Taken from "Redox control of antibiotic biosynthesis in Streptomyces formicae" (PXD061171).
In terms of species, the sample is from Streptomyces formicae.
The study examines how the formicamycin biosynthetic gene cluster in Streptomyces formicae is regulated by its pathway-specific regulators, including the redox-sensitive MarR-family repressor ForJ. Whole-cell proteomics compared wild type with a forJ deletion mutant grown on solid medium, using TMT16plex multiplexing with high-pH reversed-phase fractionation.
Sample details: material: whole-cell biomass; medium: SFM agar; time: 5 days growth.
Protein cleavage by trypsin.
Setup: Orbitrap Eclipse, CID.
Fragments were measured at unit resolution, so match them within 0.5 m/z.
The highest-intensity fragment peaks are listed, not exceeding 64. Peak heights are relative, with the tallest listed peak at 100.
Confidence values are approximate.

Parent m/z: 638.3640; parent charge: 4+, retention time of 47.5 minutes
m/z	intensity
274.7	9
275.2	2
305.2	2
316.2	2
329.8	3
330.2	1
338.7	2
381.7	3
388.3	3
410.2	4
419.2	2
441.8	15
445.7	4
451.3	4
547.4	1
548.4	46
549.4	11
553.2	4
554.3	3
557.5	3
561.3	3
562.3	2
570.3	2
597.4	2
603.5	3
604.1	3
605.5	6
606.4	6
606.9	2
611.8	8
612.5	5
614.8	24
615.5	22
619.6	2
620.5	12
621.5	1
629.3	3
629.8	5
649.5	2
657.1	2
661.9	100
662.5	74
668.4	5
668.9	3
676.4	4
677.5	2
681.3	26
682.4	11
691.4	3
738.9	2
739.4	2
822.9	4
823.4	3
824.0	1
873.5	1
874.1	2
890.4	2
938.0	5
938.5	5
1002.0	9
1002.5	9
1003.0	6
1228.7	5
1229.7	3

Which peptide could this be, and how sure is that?
#1 (+304.21)-GEAEAGAK(+304.21)PGPATEQPK(+304.21) [firm]

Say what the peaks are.
y2++ = 274.7; y1 = 451.3; y2 = 548.4; y2 iso1 = 549.4; y9++ = 614.8; b8++ = 661.9; y3 = 676.4; y3 iso1 = 677.5; b4 = 691.4; b10++ = 738.9; b14++ = 938.0; b15++ = 1002.0; y9 = 1228.7; y9 iso1 = 1229.7

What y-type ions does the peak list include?
y1, y2, y3 and y9.

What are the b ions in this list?
b4, b8, b10, b14 and b15.

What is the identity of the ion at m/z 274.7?
That's y2++ at m/z 274.7, in other words the last 2 residues (PK), charge 2+.

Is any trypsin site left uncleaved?
Missed cleavages: none.